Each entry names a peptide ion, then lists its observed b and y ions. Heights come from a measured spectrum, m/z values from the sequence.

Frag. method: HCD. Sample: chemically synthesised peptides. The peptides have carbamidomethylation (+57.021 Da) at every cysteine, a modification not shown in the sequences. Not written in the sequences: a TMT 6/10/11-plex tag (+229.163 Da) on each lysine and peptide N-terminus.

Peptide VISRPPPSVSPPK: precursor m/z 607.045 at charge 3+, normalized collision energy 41
237.168/71 y2++; 285.694/176 y3++;
329.239/517 b1; 343.232/153 b4++;
376.276/681 y1; 391.758/24 b5++;
440.284/35 b6++; 442.323/423 b2;
470.787/24 y7++; 473.328/846 y2;
488.811/35 b7++; 519.313/329 y8++;
529.355/188 b3; 532.327/153 b8++;
570.381/999 y3; 581.861/94 b9++;
625.377/270 b10++; 657.413/482 y4;
673.903/59 b11++; 685.456/235 b4;
689.406/59 y11++; 722.430/24 b12++;
745.948/129 y12++; 756.482/71 y5;
843.514/82 y6; 940.567/188 y7;
1037.619/118 y8; 1063.646/71 b8;
1134.672/259 y9; 1162.715/47 b9;
1249.747/141 b10

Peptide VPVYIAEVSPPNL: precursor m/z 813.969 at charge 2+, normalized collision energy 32
246.145/20 y2; 329.239/110 b1;
343.198/130 y3; 440.250/999 y4;
525.360/40 b3; 527.282/120 y5;
688.423/110 b4; 801.507/140 b5;
872.544/90 b6; 1001.587/180 b7;
1100.655/190 b8; 1187.687/290 b9

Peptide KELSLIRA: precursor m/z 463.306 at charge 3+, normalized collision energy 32
246.156/30 y2; 294.218/110 b1++;
358.739/400 b2++; 359.240/130 y3;
415.281/170 b3++; 458.797/539 b4++;
472.324/50 y4; 515.339/999 b5++;
559.356/170 y5; 571.881/450 b6++;
672.440/180 y6; 801.483/90 y7;
1029.671/30 b5

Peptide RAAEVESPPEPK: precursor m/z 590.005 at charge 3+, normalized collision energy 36
237.168/90 y2++; 264.676/10 b3++;
329.198/170 b4++; 350.216/120 y4++;
376.276/120 y1; 378.732/50 b5++;
386.271/20 b1; 398.742/719 y5++;
442.258/10 y6++; 443.253/330 b6++;
473.328/999 y2; 486.769/360 b7++;
535.296/230 b8++; 583.822/30 b9++;
602.371/110 y3; 648.343/100 b10++;
657.388/90 b4; 699.424/589 y4;
756.457/60 b5; 796.477/180 y5;
883.509/40 y6; 885.499/250 b6;
972.531/300 b7; 1295.679/30 b10